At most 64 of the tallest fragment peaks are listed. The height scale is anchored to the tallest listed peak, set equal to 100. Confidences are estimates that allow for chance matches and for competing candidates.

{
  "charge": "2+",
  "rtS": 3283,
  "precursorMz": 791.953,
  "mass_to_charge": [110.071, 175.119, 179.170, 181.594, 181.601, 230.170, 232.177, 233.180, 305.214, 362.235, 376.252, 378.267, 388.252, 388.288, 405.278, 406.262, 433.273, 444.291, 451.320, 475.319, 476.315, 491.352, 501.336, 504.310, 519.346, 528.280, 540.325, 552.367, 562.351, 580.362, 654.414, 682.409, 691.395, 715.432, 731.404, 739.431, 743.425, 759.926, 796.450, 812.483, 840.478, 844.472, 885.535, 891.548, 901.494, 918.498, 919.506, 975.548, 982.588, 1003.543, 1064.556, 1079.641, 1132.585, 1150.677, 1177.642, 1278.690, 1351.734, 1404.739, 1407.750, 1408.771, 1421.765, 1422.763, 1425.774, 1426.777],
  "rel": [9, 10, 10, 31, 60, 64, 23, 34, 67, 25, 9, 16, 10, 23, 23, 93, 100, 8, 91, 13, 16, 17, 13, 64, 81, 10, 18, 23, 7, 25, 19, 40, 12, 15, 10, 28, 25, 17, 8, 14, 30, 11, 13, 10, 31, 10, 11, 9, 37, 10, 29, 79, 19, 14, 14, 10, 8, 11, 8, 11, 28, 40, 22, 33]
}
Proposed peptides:
1. (tmtpro)-TLYGTYEK(tmtpro) [99%]
Elemental formula: C61[13C]14H117N11[15N]4O21
Calculated mass: 1581.8900 Da
Explained intensity: 41%
Bonds covered: 7 of 7
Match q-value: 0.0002
Neutral mass: 1581.891 Da
Assignments: b1+ 406.262 | y1+ 451.320 | b2+ 519.346 | tag ion 305.214 | b3+ 682.409 | y5+ 901.494 | b5+ 840.478 | y6+ 1064.556 | b4+ 739.431 | y3+ 743.425 | y2+ 580.362 | b7+ 1132.585 | a3+ 654.414 | a2+ 491.352 | a1+ 378.267 | a5+ 812.483 | y7+ 1177.642 | b2-H2O+ 501.336 | y4+ 844.472 | b6+ 1003.543 | a6+ 975.548 | y2-H2O+ 562.351

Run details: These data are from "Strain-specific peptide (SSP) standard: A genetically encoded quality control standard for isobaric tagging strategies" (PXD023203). Biological source: Mus musculus. The sample: material: liver; mixed channels: liver from 8 mouse strains (129S1/SvImJ, A/J, C57BL/6J, CAST/EiJ, NOD/ShiLtJ, NZO/HlLtJ, PWK/PhJ, WSB/EiJ). Proteolysis was carried out with trypsin. Acquisition: HCD on Orbitrap Eclipse.